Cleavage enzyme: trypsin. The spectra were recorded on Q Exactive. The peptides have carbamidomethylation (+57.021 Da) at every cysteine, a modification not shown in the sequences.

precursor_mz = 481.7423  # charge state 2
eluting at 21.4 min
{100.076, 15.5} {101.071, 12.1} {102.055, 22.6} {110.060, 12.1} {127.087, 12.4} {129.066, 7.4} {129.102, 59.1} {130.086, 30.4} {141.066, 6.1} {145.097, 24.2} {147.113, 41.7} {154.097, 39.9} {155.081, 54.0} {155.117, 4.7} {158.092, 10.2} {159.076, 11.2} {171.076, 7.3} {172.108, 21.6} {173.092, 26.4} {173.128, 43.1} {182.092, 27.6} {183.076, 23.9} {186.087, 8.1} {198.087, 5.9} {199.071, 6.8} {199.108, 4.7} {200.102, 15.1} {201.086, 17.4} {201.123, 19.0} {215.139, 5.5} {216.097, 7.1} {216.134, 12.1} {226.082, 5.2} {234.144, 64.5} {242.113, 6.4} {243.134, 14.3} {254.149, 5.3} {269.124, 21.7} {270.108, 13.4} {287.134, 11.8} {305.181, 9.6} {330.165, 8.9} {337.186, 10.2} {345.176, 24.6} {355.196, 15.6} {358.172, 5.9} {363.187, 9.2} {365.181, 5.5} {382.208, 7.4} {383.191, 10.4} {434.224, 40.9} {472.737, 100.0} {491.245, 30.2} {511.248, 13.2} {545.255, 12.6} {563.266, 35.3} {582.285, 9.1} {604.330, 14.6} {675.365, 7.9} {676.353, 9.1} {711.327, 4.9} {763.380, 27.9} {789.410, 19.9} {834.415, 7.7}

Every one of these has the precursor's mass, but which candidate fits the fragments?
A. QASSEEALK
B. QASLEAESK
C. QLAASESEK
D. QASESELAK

Which one? B, QASLEAESK.

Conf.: 99%
Ions assigned:
101.071 a1
102.055 imm(E)
129.102 y1-H2O
130.086 y1-NH3
141.066 internal-AS-H2O
147.113 y1
159.076 internal-AS
172.108 a2
173.092 internal-EA-CO
173.128 internal-SL-CO
182.092 b2-H2O
183.076 b2-NH3
200.102 b2
201.086 internal-EA
201.123 internal-SL
215.139 internal-LE-CO
216.134 y2-H2O
234.144 y2
243.134 internal-LE
269.124 b3-H2O
270.108 b3-NH3
287.134 b3
330.165 y6-NH3 2+
345.176 y3-H2O
363.187 y3
382.208 b4-H2O
383.191 b4-NH3
434.224 y4
472.737 p-H2O 2+
511.248 b5-H2O
545.255 y5-H2O
563.266 y5
582.285 b6-H2O
676.353 y6
711.327 b7-H2O
763.380 y7
834.415 y8